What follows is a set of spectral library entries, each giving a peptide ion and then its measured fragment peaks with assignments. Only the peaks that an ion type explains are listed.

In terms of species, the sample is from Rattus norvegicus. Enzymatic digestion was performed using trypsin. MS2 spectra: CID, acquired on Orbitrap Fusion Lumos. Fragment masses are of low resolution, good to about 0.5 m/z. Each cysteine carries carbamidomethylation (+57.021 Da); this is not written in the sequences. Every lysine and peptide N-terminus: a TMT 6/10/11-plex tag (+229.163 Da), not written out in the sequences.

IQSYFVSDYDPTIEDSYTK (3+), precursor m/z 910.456
376.3: 156 = y1, 377.2: 37 = y1+i, 477.3: 441 = y2, 478.3: 49 = y2+i, 633.0: 181 = y9-H2O^2, 640.4: 177 = y3, 641.7: 256 = y9^2, 699.6: 112 = y10^2
709.4: 27 = y4-H2O, 721.4: 91 = b4, 722.5: 34 = b4+i, 727.4: 100 = y4, 780.8: 28 = y11^2, 814.5: 115 = b12-H2O^2, 823.4: 42 = b12^2, 842.4: 175 = y5
843.4: 43 = y5+i, 868.6: 98 = b5, 869.5: 33 = b5+i, 871.1: 1000 = b13-H2O^2, 880.2: 196 = b13^2, 882.2: 129 = y13^2, 944.6: 90 = b14^2, 953.5: 74 = y6-H2O
967.5: 287 = b6, 968.5: 123 = b6+i, 971.5: 448 = y6, 972.6: 101 = y6+i, 1045.8: 284 = b16^2, 1054.6: 101 = b7, 1055.7: 38 = b7+i, 1084.6: 48 = y7
1118.4: 423 = b17-H2O^2, 1127.3: 102 = b17^2, 1169.7: 107 = b8, 1170.5: 41 = b8+i, 1177.8: 381 = b18^2, 1264.7: 44 = y9-H2O, 1282.7: 180 = y9, 1283.7: 93 = y9+i
1332.7: 168 = b9, 1333.7: 115 = b9+i, 1397.8: 48 = y10, 1447.7: 366 = b10, 1448.7: 202 = b10+i, 1759.0: 70 = b13, 1760.0: 48 = b13+i
Confidence: firm, 99%

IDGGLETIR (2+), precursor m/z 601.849
175.1: 29 = y1, 271.1: 23 = y2-NH3, 315.2: 75 = a1, 343.2: 125 = b1, 372.3: 26 = y3-NH3, 389.2: 287 = y3, 458.3: 848 = b2, 497.3: 40 = b3-H2O
515.2: 37 = b3, 572.3: 75 = b4, 592.8: 383 = p-H2O^2, 685.4: 229 = b5, 688.3: 38 = y6, 745.4: 1000 = y7, 746.4: 62 = y7+i, 814.4: 484 = b6
815.4: 26 = b6+i, 843.4: 32 = y8-NH3, 860.4: 323 = y8, 861.2: 34 = y8+i, 897.4: 185 = b7-H2O, 915.5: 233 = b7, 1010.5: 77 = b8-H2O, 1028.6: 134 = b8
Confidence: firm, 99%